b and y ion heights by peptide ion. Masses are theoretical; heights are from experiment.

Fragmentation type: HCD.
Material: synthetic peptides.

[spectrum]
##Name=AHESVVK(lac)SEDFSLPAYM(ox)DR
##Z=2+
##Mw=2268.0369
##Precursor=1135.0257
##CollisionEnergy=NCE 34
• (175.119, 44) <y1+>
• (209.103, 100) <b2+>
• (338.146, 57) <b3+>
• (425.178, 38) <b4+>
• (524.246, 28) <b5+>
• (623.315, 34) <b6+>
• (768.334, 35) <y6+>
• (823.431, 15) <b7+>
• (1115.519, 16) <y9+>
• (1446.621, 15) <y12+>
• (1646.737, 16) <y13+>

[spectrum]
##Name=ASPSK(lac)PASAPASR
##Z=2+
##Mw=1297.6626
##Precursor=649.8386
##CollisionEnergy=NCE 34
• (159.076, 3) <b2+>
• (175.119, 6) <y1+>
• (256.129, 2) <b3+>
• (262.151, 1) <y2+>
• (330.177, 1) <y7++>
• (333.188, 1) <y3+>
• (343.161, 1) <b4+>
• (378.704, 3) <y8++>
• (430.241, 5) <y4+>
• (478.762, 5) <y9++>
• (501.278, 2) <y5+>
• (522.278, 1) <y10++>
• (543.277, 2) <b5+>
• (570.804, 13) <y11++>
• (588.310, 5) <y6+>
• (614.320, 1) <y12++>
• (640.330, 1) <b6+>
• (659.347, 4) <y7+>
• (756.400, 100) <y8+>
• (798.399, 5) <b8+>
• (956.516, 5) <y9+>
• (1043.548, 8) <y10+>
• (1124.558, 1) <b12+>
• (1140.601, 5) <y11+>

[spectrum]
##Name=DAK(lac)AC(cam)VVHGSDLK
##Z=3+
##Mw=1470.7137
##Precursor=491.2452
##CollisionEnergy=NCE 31
• (147.113, 60) <y1+>
• (187.071, 41) <b2+>
• (260.142, 1) <y5++>
• (260.197, 100) <y2+>
• (309.631, 1) <b5++>
• (328.672, 11) <y6++>
• (375.224, 6) <y3+>
• (378.206, 11) <y7++>
• (387.187, 48) <b3+>
• (427.740, 3) <y8++>
• (458.225, 5) <b4+>
• (462.256, 4) <y4+>
• (507.755, 1) <y9++>
• (519.277, 47) <y5+>
• (656.336, 51) <y6+>
• (678.851, 2) <y12++>
• (755.405, 43) <y7+>
• (854.473, 18) <y8+>
• (1014.504, 1) <y9+>

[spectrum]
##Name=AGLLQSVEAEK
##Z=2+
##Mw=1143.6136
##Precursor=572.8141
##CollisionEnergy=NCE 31
• (129.066, 10) <b2+>
• (147.113, 22) <y1+>
• (242.150, 100) <b3+>
• (276.155, 13) <y2+>
• (288.155, 1) <y5++>
• (347.193, 14) <y3+>
• (355.234, 12) <b4+>
• (452.243, 5) <y8++>
• (476.235, 17) <y4+>
• (483.293, 1) <b5+>
• (508.785, 2) <y9++>
• (575.304, 10) <y5+>
• (662.336, 51) <y6+>
• (790.394, 55) <y7+>
• (798.436, 1) <b8+>
• (869.473, 1) <b9+>
• (903.478, 38) <y8+>
• (1016.562, 1) <y9+>
• (1073.584, 5) <y10+>

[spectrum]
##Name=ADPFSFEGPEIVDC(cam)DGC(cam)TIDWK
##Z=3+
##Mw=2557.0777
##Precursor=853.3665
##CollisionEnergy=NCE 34
• (147.113, 25) <y1+>
• (187.071, 10) <b2+>
• (284.124, 28) <b3+>
• (333.192, 43) <y2+>
• (448.219, 34) <y3+>
• (561.303, 7) <y4+>
• (662.351, 10) <y5+>
• (665.293, 17) <b6+>
• (794.336, 12) <b7+>
• (822.381, 9) <y6+>
• (851.357, 12) <b8+>
• (854.371, 100) <y14++>
• (879.403, 24) <y7+>
• (994.430, 13) <y8+>
• (1077.452, 8) <b10+>
• (1154.460, 10) <y9+>
• (1269.487, 34) <y10+>
• (1368.556, 15) <y11+>